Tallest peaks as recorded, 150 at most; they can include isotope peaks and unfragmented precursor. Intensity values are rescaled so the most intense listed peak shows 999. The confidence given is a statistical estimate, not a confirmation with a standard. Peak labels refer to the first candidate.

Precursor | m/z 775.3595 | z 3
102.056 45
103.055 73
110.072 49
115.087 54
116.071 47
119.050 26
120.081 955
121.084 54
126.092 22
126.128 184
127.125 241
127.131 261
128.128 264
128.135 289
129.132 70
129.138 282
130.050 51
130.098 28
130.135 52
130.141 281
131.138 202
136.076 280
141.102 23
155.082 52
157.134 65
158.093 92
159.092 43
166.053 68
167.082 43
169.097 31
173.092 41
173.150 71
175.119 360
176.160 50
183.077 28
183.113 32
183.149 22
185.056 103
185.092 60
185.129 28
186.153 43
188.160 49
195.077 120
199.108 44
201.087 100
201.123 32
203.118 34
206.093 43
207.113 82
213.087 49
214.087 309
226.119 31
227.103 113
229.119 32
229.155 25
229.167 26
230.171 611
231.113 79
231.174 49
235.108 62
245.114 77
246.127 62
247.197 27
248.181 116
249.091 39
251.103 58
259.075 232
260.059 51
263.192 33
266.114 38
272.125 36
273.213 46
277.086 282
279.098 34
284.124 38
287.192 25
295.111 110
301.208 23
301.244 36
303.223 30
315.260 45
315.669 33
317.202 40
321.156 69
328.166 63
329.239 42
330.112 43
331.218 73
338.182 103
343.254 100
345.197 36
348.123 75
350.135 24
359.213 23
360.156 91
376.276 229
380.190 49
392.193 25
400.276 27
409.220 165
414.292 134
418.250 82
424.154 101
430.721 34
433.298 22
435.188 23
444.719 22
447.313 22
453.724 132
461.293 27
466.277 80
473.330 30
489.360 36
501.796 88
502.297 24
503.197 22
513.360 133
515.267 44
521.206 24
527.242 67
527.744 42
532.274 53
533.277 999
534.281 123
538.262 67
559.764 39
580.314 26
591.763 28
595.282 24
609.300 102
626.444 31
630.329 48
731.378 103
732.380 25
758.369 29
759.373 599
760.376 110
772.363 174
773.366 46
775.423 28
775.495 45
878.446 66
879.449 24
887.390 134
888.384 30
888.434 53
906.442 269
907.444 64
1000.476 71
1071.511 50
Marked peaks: 175.119 -> y1 +R, 338.182 -> y2 +Y, 409.220 -> y3 +A, 538.262 -> y4 +E, 609.300 -> y5 +A, 772.363 -> y6 +Y, 887.390 -> y7 +D, 1000.476 -> y8 +I, 1071.511 -> y9 +A, 331.218 -> b1 +[TMT6plex]-T, 418.250 -> b2 +S, 533.277 -> b3 +D, 630.329 -> b4 +P, 759.373 -> b5 +E, 906.442 -> b6 +F, 158.093 -> y1-17, 321.156 -> y2-17, 392.193 -> y3-17, 515.267 -> b3-18, 888.434 -> b6-18, 303.223 -> a1, 731.378 -> a5, 878.446 -> a6, 157.134 -> int(AI-28), 173.092 -> int(EA-28), 183.077 -> int(EA-18), 185.092 -> int(DP-28), 185.129 -> int(AI), 199.108 -> int(PE-28), 201.087 -> int(EA), 201.123 -> int(ID-28), 207.113 -> int(YA-28), 213.087 -> int(DP), 227.103 -> int(PE), 229.119 -> int(ID), 235.108 -> int(YA), 249.091 -> int(M[Oxidation]E-28), 251.103 -> int(DY-28), 259.075 -> int(M[Oxidation]E-18), 272.125 -> int(EAA), 277.086 -> int(M[Oxidation]E), 279.098 -> int(DY), 295.111 -> int(FM[Oxidation]), 330.112 -> int(M[Oxidation]EA-18), 348.123 -> int(M[Oxidation]EA), 350.135 -> int(DYA), 424.154 -> int(EFM[Oxidation]), 435.188 -> int(YAEA), 521.206 -> int(PEFM[Oxidation]), 102.056 -> immonium E, 120.081 -> immonium F, 136.076 -> immonium Y, 230.171 -> tag ion, 126.128 -> reporter, 127.125 -> reporter, 127.131 -> reporter, 128.128 -> reporter, 128.135 -> reporter, 129.132 -> reporter, 129.138 -> reporter, 130.135 -> reporter, 130.141 -> reporter, 131.138 -> reporter, 121.084 -> immonium F isotope, 231.174 -> tag ion isotope, 534.281 -> b3 isotope, 732.380 -> a5 isotope, 760.376 -> b5 isotope, 773.366 -> y6 isotope, 879.449 -> a6 isotope, 907.444 -> b6 isotope
Ranked matches:
1. [TMT6plex]-TSDPEFM[Oxidation]EAAIDYAEAYR (prob. 0.99)
Mods: a TMT 6/10/11-plex tag on the N-terminus and oxidation on M7 | Precursor mass error: +2.1 ppm | Intensity explained: 70% | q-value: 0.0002

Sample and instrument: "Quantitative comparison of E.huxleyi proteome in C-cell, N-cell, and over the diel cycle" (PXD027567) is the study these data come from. The sample is from Emiliania huxleyi. Proteins were digested with trypsin. Mass spectrometer Q Exactive HF, fragmentation HCD.